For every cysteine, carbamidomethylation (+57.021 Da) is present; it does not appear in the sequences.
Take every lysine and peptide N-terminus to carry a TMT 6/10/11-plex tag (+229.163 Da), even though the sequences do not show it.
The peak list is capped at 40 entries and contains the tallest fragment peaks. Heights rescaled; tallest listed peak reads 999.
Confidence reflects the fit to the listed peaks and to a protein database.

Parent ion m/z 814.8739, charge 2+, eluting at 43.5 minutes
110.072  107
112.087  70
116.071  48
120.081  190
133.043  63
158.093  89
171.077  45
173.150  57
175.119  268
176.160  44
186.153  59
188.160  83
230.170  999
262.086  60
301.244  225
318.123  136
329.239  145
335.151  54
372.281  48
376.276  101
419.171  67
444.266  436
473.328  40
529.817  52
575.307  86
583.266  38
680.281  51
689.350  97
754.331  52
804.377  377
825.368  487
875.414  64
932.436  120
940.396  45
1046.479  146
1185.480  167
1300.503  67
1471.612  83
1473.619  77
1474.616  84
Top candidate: VDMNDAGNFTCR
Posterior probability: 99%
Modifications: only the fixed ones | Chemical formula: C63[13C]4H106N19[15N]O23S2 | Error: +2.9 ppm | Explained intensity: 83% | Backbone bonds with an ion: 10 of 11 | Taxon: Mus musculus
Fragment ions: R-NH3 immonium (112.09); F immonium (120.08); C(cam) immonium (133.04); y1-NH3 (158.09); y1 (175.12); whole tag (230.17); int(TC) (262.09); a1 (301.24); y2-NH3 (318.12); b1 (329.24); y2 (335.15); y3-NH3 (419.17); b2 (444.27); b3 (575.31); y4 (583.27); y5-NH3 (680.28); b4 (689.35); y6 (754.33); b5 (804.38); y7 (825.37); b6 (875.41); b7 (932.44); y8 (940.40); b8 (1046.48); y10 (1185.48); y11 (1300.50)

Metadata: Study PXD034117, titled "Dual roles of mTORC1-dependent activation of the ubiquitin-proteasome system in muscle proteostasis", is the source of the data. The sample under study is from Mus musculus. Protein digestion was performed with trypsin. Mass spectrometer used: Q Exactive HF.